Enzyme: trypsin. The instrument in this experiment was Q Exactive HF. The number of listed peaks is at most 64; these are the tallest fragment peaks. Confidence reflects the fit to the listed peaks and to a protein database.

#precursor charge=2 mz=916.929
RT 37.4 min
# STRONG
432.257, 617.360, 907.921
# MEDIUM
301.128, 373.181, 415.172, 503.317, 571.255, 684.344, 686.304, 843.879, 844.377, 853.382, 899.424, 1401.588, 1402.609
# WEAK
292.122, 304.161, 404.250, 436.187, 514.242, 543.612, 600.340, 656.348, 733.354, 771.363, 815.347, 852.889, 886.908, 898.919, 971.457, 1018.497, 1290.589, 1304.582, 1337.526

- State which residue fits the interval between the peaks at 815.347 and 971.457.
  Measured gap 156.110 versus residue mass 156.101: a match to arginine (R).

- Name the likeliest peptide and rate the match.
  ESRPSEEREWDREK (confidence 0.99)

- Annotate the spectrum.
  - y3, 432.257
- y5, 733.354
- y7, 1018.497
- b3, 373.181
- b6, 686.304
- b7, 815.347
- b8, 971.457
- b11, 1401.588
- b13^2, 843.879
- y6-H2O, 844.377
- parent-H2O^2, 907.921